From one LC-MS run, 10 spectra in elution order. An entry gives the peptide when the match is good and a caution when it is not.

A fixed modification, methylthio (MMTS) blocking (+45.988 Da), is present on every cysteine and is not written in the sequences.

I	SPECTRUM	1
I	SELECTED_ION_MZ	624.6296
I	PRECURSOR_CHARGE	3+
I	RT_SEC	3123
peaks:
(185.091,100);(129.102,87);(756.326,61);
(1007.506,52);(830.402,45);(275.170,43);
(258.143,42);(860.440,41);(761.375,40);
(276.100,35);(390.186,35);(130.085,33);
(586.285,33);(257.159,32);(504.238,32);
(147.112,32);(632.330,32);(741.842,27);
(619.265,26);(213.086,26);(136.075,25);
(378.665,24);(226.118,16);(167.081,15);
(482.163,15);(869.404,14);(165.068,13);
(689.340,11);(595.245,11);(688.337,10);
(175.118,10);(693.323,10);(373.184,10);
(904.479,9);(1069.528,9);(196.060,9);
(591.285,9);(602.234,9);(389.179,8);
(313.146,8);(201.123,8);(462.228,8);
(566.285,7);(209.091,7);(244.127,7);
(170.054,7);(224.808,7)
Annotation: y1 at 147.112, y2 at 275.170, y4 at 504.238, y5 at 619.265, y6 at 756.326, y6²⁺ at 378.665, y7 at 869.404, y9 at 1069.528, y14²⁺ at 830.402, y15³⁺ at 586.285, b2 at 213.086, b13²⁺ at 741.842, y1-H2O at 129.102, y1-NH3 at 130.085, y2-H2O at 257.159, y2-NH3 at 258.143, y5-NH3 at 602.234, a2 at 185.091, TV internal at 201.123, KD internal at 244.127, HDNN[Deamidated] internal at 482.163, imm Y at 136.075
Sequence: DPPSYKDTVLHDNN[Deamidated]QK
Match confidence: near certain, 98%
Error: -1.5 ppm
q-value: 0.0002
Residues the ladder does not order: P3-D7, T8-V9

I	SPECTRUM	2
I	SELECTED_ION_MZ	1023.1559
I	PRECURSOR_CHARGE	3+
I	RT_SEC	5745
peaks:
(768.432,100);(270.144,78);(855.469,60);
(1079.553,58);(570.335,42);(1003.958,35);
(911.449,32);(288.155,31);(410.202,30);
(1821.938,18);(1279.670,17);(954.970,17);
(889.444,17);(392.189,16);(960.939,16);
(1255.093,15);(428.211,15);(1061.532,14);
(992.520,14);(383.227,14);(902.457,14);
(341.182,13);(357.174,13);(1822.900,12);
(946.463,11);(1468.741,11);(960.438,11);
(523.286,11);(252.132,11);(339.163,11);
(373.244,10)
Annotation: y5 at 570.335, y7 at 768.432, y8 at 855.469, y9 at 992.520, y10 at 1079.553, y12 at 1279.670, y18²⁺ at 960.438, y19²⁺ at 1003.958, y24²⁺ at 1255.093, b3 at 288.155, b11 at 1061.532, y18-H3PO4²⁺ at 911.449, y19-H3PO4²⁺ at 954.970, b3-H2O at 270.144, b4-H2O at 383.227, y18²⁺+i at 960.939
Sequence: LSSLSASTSNISPS[Phospho]TSSTSISHSPTPANLR
Match confidence: long shot, 25%
Could also be: LSSLSASTSNISPSTS[Phospho]STSISHSPTPANLR (long shot, 25%); LSSLSASTSNISPSTSS[Phospho]TSISHSPTPANLR (long shot, 15%); LSSLSASTSNISPST[Phospho]SSTSISHSPTPANLR (long shot, 10%)
The doubt is over which residue is modified.

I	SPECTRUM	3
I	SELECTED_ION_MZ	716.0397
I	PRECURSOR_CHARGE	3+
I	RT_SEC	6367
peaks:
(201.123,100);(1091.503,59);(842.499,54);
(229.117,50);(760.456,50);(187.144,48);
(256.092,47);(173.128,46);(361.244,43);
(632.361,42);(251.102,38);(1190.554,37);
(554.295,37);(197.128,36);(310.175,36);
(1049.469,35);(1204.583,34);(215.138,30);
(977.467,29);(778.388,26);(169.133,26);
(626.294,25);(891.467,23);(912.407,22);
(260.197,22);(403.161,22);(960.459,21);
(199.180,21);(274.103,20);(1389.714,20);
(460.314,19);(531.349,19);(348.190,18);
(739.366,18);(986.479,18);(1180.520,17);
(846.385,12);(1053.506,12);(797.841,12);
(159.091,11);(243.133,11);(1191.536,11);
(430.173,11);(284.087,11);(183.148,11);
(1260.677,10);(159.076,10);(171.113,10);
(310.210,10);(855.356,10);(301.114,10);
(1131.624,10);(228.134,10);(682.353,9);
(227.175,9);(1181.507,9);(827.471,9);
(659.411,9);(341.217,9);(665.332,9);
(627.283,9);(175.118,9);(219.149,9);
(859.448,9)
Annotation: y2 at 260.197, y3 at 361.244, y4 at 460.314, y5 at 531.349, y6 at 659.411, y7 at 760.456, y10 at 1260.677, y11 at 1389.714, b3 at 301.114, b3-NH3 at 284.087, b4-H2O at 430.173, b6-H2O at 626.294, b6-NH3 at 627.283
Sequence: QGDFPVIEEEK[GG]TQAVTLK
Match confidence: very likely, 90%
Error: +0.9 ppm
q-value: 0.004
Residues the ladder does not order: Q1-D3, F4-I7, E9-K11, L17-K18

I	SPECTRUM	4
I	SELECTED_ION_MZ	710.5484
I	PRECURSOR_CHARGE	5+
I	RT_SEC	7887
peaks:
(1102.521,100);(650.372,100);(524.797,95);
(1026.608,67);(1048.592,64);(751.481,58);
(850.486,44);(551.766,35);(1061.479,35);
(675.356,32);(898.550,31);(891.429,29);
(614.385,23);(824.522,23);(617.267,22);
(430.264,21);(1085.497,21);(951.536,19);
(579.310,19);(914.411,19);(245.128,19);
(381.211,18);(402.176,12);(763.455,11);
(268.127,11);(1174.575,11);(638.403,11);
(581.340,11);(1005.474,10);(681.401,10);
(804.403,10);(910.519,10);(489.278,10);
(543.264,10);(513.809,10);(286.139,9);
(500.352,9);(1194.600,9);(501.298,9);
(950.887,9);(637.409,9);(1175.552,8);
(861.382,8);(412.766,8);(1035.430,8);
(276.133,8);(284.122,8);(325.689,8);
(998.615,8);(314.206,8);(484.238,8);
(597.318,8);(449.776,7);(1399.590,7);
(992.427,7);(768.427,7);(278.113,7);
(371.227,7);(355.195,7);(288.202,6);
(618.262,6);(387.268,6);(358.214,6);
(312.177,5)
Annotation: y2 at 312.177, y5 at 650.372, y5²⁺ at 325.689, y6 at 763.455, y7 at 850.486, y8 at 951.536, y9 at 1048.592, y9²⁺ at 524.797, y10²⁺ at 581.340, y12²⁺ at 681.401, b3 at 402.176, b5 at 617.267, b7 at 861.382, b8 at 992.427, b10²⁺ at 618.262, b17-H2O²⁺ at 1035.430, PTS-H2O internal at 268.127, PTS internal at 286.139, SIL internal at 314.206
Sequence: TYHQSPFMDQYKEEDSTVSILPTSLPQIHR as its M+1 isotope
Match confidence: very likely, 85%
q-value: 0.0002
Residues the ladder does not order: T1-H3, Q4-S5, P6-F7, D9-Q10, Y11-V18, S19-I20, P26-I28, H29-R30

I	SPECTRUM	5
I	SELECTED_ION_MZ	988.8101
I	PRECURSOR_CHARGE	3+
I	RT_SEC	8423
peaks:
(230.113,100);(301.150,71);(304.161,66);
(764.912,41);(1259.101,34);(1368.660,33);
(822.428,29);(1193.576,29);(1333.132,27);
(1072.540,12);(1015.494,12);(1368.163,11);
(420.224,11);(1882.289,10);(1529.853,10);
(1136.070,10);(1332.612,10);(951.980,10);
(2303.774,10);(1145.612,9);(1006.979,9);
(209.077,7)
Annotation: y2 at 304.161, y13²⁺ at 764.912, y14²⁺ at 822.428, y19²⁺ at 1136.070, y20²⁺ at 1193.576, y21²⁺ at 1259.101, y23²⁺ at 1368.163, b2 at 230.113, b3 at 301.150, b17²⁺ at 1015.494, b17-NH3²⁺ at 1006.979, y23²⁺+i at 1368.660
Sequence: TQAFMDQLQEEN[Deamidated]NIRPIFIAANDER
Match confidence: very likely, 85%
Error: +0.0 ppm
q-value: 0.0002
Residues the ladder does not order: T1-Q2, Q7-E11, N13-I17, F18-D23, E24-R25

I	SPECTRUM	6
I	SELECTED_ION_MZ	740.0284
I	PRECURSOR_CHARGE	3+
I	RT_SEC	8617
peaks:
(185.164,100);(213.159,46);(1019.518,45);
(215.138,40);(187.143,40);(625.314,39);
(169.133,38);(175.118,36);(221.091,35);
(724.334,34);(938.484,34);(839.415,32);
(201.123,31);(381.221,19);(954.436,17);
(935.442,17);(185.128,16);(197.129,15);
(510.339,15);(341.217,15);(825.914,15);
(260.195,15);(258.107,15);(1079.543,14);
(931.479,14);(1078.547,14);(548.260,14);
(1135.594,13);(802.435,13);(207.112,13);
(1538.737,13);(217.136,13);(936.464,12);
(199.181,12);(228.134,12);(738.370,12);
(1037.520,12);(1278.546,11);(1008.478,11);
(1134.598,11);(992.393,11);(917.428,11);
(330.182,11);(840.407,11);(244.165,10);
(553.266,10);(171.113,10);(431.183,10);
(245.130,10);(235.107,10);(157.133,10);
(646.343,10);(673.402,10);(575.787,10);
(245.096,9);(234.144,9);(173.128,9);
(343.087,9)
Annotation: y2 at 260.195, y3²⁺ at 187.143, y4 at 510.339, y5 at 673.402, y6 at 802.435, y7 at 931.479, y8 at 1078.547, y13²⁺ at 825.914, b2 at 221.091, b5-H2O at 548.260, y8+i at 1079.543
Sequence: YGMTLISDQEFEEYHILK as its M+2 isotope
Match confidence: near certain, 99%
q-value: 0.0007
Residues the ladder does not order: Y1-G2, M3-L5, I6-E10, L17-K18

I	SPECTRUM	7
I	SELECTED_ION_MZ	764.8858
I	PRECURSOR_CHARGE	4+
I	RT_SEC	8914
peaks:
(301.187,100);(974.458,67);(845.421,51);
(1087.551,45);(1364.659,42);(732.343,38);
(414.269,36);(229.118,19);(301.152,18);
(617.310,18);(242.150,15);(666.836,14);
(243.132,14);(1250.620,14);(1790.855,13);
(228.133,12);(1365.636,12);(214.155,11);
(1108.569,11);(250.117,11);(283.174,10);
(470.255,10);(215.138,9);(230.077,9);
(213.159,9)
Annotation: y5 at 617.310, y6 at 732.343, y7 at 845.421, y8 at 974.458, y9 at 1087.551, y10 at 1250.620, y11 at 1364.659, b2 at 229.118, b4 at 470.255, LQ-CO internal at 214.155, LE-CO internal at 215.138, IN internal at 228.133, ND internal at 230.077, LQ internal at 242.150, LE internal at 243.132
Sequence: IDLQINDHSIN[Deamidated]SVQINYLEIDFHSAR as its M+1 isotope
Match confidence: long shot, 25%
Could also be: IDLQIN[Deamidated]DHSINSVQINYLEIDFHSAR as its M+1 isotope (long shot, 25%); IDLQINDHSINSVQINYLEIDFHSAR as its M+2 isotope (long shot, 20%); IDLQINDHSINSVQIN[Deamidated]YLEIDFHSAR as its M+1 isotope (long shot, 10%)
The 1 Da shift has two readings: isotope or deamidation.

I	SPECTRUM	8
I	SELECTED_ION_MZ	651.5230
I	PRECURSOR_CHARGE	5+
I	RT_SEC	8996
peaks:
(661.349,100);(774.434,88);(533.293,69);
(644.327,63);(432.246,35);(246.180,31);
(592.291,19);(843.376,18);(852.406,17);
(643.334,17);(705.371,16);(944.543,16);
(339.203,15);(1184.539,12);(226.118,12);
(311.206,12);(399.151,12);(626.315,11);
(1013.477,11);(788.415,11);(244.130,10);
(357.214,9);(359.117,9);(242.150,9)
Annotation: y2 at 246.180, y4 at 432.246, y5 at 533.293, y6 at 661.349, y7 at 774.434, y9 at 944.543, b3 at 244.130, b4 at 357.214, y6-H2O at 643.334, y6-NH3 at 644.327, b3-H2O at 226.118, b4-H2O at 339.203, IQ internal at 242.150
Sequence: AATLYCLSHGHKPYAIMN[Deamidated]GFSGLIQTGEVK
Match confidence: very likely, 85%
Error: +0.5 ppm
Residues the ladder does not order: A1-T3, Y5-S21, G22-L23, G27-E28, V29-K30

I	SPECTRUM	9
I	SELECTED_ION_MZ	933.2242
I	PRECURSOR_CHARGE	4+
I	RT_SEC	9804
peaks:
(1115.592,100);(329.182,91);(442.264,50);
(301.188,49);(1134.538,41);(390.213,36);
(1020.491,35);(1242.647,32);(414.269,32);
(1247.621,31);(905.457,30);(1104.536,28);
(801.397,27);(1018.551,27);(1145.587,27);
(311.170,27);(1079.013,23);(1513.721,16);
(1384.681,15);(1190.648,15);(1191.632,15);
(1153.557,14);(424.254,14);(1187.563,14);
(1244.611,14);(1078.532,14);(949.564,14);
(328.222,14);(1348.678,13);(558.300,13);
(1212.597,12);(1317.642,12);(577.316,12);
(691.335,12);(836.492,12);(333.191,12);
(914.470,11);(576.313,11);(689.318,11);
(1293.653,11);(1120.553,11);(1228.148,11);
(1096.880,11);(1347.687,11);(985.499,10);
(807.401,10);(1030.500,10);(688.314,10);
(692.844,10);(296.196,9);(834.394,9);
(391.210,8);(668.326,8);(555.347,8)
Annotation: y2 at 333.191, y3 at 390.213, y5 at 576.313, y6 at 691.335, y9 at 1020.491, y10 at 1134.538, y11 at 1247.621, y12 at 1384.681, y12²⁺ at 692.844, y13 at 1513.721, y19²⁺ at 1078.532, y21²⁺ at 1187.563, y23²⁺ at 1293.653, b4 at 329.182, b5 at 442.264, b6 at 555.347, b12 at 1242.647, y5-H2O at 558.300, b4-H2O at 311.170, b5-H2O at 424.254, a4 at 301.188, a5 at 414.269, IIT internal at 328.222, y5+i at 577.316
Sequence: ISAGIITDDKEVLAM[Oxidation]TTNNLVEHLNSEIDSVGWK as its M+1 isotope
Match confidence: very likely, 90%
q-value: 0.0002
Residues the ladder does not order: I1-G4, T7-E11, A14-M15, T16-V21, S26-I28, S30-V31, W33-K34

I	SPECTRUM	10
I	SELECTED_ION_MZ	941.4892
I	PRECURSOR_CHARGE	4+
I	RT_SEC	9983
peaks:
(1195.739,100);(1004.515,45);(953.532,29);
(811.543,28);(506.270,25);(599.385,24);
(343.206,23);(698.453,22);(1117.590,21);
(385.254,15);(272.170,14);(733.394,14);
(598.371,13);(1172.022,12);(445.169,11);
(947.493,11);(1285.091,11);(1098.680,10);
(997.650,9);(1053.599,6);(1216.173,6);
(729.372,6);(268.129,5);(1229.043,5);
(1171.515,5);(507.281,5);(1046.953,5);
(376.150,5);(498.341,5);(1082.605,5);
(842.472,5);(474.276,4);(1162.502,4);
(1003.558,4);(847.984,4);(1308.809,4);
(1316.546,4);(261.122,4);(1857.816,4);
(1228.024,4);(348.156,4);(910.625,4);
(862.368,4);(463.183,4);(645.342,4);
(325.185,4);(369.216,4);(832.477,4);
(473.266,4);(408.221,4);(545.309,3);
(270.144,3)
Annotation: y2 at 272.170, y3 at 385.254, y4 at 498.341, y5 at 599.385, y6 at 698.453, y7 at 811.543, y8 at 910.625, y9 at 997.650, y10 at 1098.680, y11 at 1195.739, y11²⁺ at 598.371, y12 at 1308.809, y17²⁺ at 953.532, y19²⁺ at 1053.599, b22²⁺ at 1171.515, b13-NH3 at 1316.546, b22-H2O²⁺ at 1162.502, PNI internal at 325.185, b22²⁺+i at 1172.022
Sequence: VDSNSDNNSSNKAPNITVPDYSIIPTSVLVTLLPR with a sodium ion in place of a proton (+21.982 Da) (unlocalised)
Match confidence: toss-up, 40%

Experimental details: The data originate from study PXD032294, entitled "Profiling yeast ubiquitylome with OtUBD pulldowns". Species of origin: Saccharomyces cerevisiae. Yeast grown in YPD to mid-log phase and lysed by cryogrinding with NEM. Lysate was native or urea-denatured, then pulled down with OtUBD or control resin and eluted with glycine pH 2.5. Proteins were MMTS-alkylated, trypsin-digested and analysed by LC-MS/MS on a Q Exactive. Sample conditions: material: whole cell lysate, affinity pulldown eluate; medium: YPD; time: mid-exponential phase. Proteolysis: trypsin. The peptides were measured on Q Exactive.